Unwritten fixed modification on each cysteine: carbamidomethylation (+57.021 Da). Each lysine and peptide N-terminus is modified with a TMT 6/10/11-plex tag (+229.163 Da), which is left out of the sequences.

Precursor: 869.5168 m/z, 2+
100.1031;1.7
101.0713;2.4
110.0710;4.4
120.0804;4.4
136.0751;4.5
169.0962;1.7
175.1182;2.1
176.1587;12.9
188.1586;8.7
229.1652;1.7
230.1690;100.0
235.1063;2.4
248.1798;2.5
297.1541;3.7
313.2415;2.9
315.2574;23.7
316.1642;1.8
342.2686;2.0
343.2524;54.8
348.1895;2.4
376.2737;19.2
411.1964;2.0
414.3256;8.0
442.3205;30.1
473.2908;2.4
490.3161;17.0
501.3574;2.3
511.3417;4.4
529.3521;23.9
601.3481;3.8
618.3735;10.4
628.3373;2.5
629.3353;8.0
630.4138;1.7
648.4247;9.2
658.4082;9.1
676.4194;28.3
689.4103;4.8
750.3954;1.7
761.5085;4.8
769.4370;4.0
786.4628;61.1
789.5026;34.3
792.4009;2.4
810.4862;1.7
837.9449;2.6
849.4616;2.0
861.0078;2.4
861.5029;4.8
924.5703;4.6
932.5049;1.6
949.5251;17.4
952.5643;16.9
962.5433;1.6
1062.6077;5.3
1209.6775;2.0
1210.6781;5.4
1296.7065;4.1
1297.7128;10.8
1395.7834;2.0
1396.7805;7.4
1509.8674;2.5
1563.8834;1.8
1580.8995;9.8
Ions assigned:
y1 +K: 376.27
y2 +N: 490.32
y3 +Q: 618.37
y4 +A: 689.41
y5 +P: 786.46
y6 +Y: 949.53
y7 +L: 1062.61
y8 +F: 1209.68
y9 +S: 1296.71
y10 +V: 1395.78
b1 +L: 343.25
b2 +V: 442.32
b3 +S: 529.35
b4 +F: 676.42
b5 +L: 789.50
b6 +Y: 952.56
y2-NH3: 473.29
y3-NH3: 601.35
y5-NH3: 769.44
y6-NH3: 932.50
b3-H2O: 511.34
b4-H2O: 658.41
a1: 315.26
a2: 414.33
a3: 501.36
a4: 648.42
a5: 761.51
a6: 924.57
precursor-NH3++: 861.01
int. PA: 169.10
int. SF: 235.11
int. PAQ: 297.15
int. SFL: 348.19
int. PAQN: 411.20
imm(Q): 101.07
imm(F): 120.08
imm(Y): 136.08
whole tag: 230.17
precursor-NH3++ isotope: 861.50
Best match: LVSFLYPAQNK
Estimated probability: 0.99
PTMs: only the fixed ones; Mass error: -2.3 ppm

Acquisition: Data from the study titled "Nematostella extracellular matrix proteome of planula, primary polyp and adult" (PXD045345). Species: Nematostella vectensis. Digestion enzyme: trypsin. Source instrument: Q Exactive.